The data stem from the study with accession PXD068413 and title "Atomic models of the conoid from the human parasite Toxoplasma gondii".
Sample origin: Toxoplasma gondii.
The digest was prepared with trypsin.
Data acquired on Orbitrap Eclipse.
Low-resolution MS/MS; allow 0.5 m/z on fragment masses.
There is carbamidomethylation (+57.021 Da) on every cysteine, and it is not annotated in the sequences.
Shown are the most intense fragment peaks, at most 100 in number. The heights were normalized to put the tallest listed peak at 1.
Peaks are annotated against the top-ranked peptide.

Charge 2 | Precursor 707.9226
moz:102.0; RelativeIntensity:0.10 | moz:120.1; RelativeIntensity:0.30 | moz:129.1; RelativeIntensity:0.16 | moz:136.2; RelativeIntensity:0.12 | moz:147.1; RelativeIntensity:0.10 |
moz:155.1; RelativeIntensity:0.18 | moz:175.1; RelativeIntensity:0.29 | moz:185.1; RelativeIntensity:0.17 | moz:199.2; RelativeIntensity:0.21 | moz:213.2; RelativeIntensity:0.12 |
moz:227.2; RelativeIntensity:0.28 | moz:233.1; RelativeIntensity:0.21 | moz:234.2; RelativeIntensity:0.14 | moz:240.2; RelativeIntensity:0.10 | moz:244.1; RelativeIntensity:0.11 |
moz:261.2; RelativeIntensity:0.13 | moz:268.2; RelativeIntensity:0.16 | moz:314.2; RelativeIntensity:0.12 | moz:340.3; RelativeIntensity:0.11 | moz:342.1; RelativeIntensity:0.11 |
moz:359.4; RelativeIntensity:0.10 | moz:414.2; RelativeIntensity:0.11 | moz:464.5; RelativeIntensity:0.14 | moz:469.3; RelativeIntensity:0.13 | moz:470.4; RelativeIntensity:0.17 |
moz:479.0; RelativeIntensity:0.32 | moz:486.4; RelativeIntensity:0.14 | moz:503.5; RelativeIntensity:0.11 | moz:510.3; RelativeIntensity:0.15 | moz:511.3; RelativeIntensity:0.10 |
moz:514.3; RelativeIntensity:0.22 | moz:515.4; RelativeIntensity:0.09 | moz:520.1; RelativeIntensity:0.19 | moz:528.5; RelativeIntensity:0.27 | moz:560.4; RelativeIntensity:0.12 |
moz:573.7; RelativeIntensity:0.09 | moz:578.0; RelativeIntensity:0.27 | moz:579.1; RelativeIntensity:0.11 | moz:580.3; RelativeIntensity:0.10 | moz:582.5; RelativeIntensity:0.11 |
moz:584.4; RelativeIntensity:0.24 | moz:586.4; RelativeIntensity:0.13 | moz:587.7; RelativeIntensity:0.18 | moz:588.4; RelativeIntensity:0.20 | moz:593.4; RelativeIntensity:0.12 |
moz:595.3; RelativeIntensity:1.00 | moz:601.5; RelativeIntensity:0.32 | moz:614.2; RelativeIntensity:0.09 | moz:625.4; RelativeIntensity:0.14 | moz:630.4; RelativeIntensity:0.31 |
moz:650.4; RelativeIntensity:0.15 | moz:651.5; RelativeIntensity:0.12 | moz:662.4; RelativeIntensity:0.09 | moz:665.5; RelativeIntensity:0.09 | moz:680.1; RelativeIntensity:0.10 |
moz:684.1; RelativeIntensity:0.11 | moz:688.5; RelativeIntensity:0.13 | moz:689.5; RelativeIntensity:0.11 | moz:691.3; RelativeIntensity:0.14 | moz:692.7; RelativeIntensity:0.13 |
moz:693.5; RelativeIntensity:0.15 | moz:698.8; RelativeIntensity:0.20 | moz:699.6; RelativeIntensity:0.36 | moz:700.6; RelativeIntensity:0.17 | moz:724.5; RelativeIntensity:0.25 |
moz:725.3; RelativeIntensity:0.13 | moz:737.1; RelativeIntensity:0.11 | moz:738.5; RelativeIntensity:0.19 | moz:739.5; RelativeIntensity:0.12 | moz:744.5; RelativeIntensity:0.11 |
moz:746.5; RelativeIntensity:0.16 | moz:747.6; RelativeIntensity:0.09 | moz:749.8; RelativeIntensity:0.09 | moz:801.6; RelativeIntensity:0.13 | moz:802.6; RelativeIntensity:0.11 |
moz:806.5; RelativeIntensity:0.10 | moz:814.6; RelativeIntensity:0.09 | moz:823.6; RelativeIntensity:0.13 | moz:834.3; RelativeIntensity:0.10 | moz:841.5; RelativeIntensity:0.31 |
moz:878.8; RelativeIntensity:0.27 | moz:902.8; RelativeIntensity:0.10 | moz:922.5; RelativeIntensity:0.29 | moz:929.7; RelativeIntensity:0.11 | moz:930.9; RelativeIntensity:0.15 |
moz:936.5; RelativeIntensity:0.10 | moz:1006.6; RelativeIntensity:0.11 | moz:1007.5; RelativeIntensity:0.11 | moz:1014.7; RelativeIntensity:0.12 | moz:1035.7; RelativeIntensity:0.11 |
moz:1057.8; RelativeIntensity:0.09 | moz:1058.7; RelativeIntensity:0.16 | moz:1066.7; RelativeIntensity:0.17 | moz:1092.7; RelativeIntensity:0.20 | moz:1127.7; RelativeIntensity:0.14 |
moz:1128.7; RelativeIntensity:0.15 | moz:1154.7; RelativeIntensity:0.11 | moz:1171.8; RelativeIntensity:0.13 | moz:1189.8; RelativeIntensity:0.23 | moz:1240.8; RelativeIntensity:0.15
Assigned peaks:
- 175.1: y1 +R
- 514.3: y4 +LLL
- 601.5: y5 +S
- 688.5: y6 +S
- 801.6: y7 +L
- 929.7: y8 +Q
- 1058.7: y9 +E
- 1171.8: y10 +L
- 244.1: b2 +SR
- 486.4: b4 +LE
- 614.2: b5 +Q
- 1127.7: b10
- 1240.8: b11 +L
- 584.4: y5-NH3
- 227.2: b2-NH3
- 340.3: b3-NH3
- 469.3: b4-NH3
- 586.4: a5 or y10++
- 698.8: prec-H2O++
- 515.4: y4 isotope
Likeliest peptide: SRLEQLSSLLLR
Certainty: 99%
Elemental formula: C61H111N19O19 | Calculated monoisotopic mass: 1413.8304 Da | Precursor error: +0.2 ppm | Share of listed intensity explained: 20% | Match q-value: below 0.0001 | Protein: PH domain-containing protein (TGME49_202120, S8GEJ5) | Taxon: Toxoplasma gondii | Neutral mass: 1413.831 Da